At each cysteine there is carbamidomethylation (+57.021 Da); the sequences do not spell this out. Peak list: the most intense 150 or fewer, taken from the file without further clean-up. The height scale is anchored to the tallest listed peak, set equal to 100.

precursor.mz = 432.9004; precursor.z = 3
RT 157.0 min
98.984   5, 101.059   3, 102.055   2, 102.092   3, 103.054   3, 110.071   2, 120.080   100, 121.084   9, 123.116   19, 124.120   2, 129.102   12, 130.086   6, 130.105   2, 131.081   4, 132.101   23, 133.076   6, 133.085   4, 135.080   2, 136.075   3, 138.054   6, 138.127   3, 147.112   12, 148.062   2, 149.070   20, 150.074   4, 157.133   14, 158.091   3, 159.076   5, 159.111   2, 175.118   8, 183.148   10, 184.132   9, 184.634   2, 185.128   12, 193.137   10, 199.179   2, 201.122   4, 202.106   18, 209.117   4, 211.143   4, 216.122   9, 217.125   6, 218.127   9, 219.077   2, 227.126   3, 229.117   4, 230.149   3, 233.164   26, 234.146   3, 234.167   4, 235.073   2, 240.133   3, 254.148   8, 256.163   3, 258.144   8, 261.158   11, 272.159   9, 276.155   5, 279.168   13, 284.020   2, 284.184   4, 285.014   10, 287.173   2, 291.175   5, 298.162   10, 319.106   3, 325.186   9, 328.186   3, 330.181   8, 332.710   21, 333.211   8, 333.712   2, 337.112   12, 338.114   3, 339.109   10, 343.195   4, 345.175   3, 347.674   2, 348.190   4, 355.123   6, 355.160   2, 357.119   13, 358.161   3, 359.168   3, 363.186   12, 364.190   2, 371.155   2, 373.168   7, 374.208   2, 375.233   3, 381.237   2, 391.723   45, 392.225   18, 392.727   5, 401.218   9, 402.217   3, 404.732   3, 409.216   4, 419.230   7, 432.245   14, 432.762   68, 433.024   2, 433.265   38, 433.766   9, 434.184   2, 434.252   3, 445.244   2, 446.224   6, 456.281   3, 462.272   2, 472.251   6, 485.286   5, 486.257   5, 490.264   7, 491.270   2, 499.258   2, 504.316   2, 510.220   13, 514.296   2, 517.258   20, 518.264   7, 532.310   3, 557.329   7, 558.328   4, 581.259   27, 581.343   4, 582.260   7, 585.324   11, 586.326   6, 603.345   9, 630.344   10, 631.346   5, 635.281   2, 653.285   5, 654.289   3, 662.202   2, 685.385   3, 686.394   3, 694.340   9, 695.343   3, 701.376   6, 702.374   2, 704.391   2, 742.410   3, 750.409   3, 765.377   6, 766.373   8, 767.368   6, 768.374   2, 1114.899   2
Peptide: FLSALALAM(+15.99)SEK [99%]
Formula: C58H97N13O18S; Precursor mass error: -0.1 ppm; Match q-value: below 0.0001; From protein: Embryonic alpha globin e1 (hbae1.1, Q7ZT21); Protein positions: 130-141; Protein's organism: Danio rerio
Peak annotations: immonium F = 120.080, y5 = 581.259, a2 = 233.164, y5-CH4SO = 517.258, y4 = 510.220, y1-H2O = 129.102, y3 = 363.186, y1 = 147.112, b2 = 261.158, y6-CH4SO = 630.344, y6 = 694.340, LSA internal = 272.159, b4-H2O = 401.218, immonium F iso1 = 121.084, b6 = 603.345, LSA-H2O internal = 254.148, y2-H2O = 258.144, b3-H2O = 330.181, b4 = 419.230, y5 iso1 = 582.260, y5-CH4SO iso1 = 518.264, y7-CH4SO = 701.376, y4-CH4SO = 446.224, y1-NH3 = 130.086, y7 = 765.377, y6-CH4SO iso1 = 631.346, y2 = 276.155, a2 iso1 = 234.167, SALA internal = 343.195, b3 = 348.190, y3-H2O = 345.175, ALA internal = 256.163, b5 = 532.310, y6 iso1 = 695.343, b4-H2O iso1 = 402.217, y6++ = 347.674, y7-CH4SO iso1 = 702.374, b5-H2O = 514.296, y1-H2O iso1 = 130.105, y3 iso1 = 364.190, a5 = 504.316, immonium E = 102.055

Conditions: This one is from Danio rerio. The sample: material: whole brain homogenate. The digestion used trypsin. The spectra were recorded on Q Exactive.